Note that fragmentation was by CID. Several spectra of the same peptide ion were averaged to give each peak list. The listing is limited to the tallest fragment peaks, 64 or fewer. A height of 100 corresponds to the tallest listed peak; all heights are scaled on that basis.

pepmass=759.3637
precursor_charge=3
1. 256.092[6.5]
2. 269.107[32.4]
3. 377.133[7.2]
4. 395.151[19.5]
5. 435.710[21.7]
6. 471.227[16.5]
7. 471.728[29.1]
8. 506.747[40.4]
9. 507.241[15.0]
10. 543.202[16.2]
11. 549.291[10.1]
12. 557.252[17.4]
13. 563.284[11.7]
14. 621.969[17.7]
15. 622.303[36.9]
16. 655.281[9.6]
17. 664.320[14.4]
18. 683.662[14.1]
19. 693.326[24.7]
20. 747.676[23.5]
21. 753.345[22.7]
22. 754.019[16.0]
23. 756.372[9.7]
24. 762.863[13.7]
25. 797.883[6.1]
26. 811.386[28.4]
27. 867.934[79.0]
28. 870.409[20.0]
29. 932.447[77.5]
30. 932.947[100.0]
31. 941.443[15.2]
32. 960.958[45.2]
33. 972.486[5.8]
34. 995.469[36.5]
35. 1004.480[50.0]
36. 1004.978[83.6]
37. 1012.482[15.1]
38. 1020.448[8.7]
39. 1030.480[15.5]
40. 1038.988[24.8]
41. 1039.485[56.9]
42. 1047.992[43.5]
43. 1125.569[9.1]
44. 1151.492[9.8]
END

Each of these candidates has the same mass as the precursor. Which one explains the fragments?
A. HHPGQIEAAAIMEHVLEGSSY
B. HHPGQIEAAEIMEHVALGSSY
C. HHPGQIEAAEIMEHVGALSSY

Which one? A, HHPGQIEAAAIMEHVLEGSSY. The b and y ions that match come to 20 for A, 10 for B and 9 for C.

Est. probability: 0.99
Ions assigned:
269.107: y2
395.151: y4-H2O
435.710: b8^2+
471.227: b9^2+
506.747: b10^2+
507.241: b10^2+ iso1
557.252: b5
563.284: b11^2+
655.281: y6
693.326: b13^2+
753.345: precursor-H2O^3+
811.386: b15^2+
867.934: b16^2+
870.409: b8
932.447: b17^2+
932.947: b17^2+ iso1
941.443: b9
960.958: b18^2+
995.469: b10-NH3
1004.480: b19^2+
1004.978: b19^2+ iso1
1012.482: b10
1020.448: y9
1038.988: b20-H2O^2+
1039.485: b20-NH3^2+
1047.992: b20^2+
1125.569: b11
1151.492: y10